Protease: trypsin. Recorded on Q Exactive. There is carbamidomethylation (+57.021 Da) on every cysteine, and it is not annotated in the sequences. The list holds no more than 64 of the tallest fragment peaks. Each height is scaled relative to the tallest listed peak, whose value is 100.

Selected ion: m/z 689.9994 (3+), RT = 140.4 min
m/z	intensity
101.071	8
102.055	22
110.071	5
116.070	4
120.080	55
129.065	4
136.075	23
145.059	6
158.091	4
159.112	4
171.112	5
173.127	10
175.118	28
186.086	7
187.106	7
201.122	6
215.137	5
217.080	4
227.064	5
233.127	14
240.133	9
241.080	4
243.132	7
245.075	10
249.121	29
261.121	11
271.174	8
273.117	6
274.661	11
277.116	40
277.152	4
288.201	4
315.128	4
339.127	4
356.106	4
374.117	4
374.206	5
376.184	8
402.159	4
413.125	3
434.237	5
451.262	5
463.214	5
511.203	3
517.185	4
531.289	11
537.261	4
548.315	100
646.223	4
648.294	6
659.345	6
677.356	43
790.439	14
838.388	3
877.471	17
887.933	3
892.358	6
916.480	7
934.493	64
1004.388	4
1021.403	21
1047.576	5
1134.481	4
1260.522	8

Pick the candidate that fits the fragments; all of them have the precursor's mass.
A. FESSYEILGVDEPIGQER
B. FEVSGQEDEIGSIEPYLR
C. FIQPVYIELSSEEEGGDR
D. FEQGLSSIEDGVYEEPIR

Select B (FEVSGQEDEIGSIEPYLR). Per candidate, the matched b and y ions number 2 for A, 17 for B, 1 for C and 3 for D.

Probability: 99%
Ions assigned: 101.07 (immonium Q), 102.06 (immonium E), 120.08 (immonium F), 136.08 (immonium Y), 145.06 (int SG), 158.09 (y1-NH3), 159.11 (int VS-CO), 171.11 (int IG), 173.13 (int SI-CO), 175.12 (y1), 186.09 (int GQ), 187.11 (int VS), 201.12 (int SI), 215.14 (int EI-CO), 217.08 (int ED-CO), 227.06 (int ED-H2O), 233.13 (int PY-CO), 243.13 (int EI), 245.08 (int ED), 249.12 (a2), 261.12 (int PY), 271.17 (y2-NH3), 273.12 (int SGQ), 274.66 (y4++), 277.12 (b2), 277.15 (int YL), 288.20 (y2), 315.13 (int GQE), 356.11 (int EDE-H2O), 374.12 (int EDE), 374.21 (int PYL), 376.18 (b3), 402.16 (int SGQE), 434.24 (y3-NH3), 451.26 (y3), 463.21 (b4), 531.29 (y4-NH3), 548.32 (y4), 648.29 (b6), 659.35 (y5-H2O), 677.36 (y5), 790.44 (y6), 838.39 (y15-NH3++), 877.47 (y7), 892.36 (b8), 916.48 (y8-H2O), 934.49 (y8), 1021.40 (b9), 1047.58 (y9), 1134.48 (b10), 1260.52 (b12-H2O)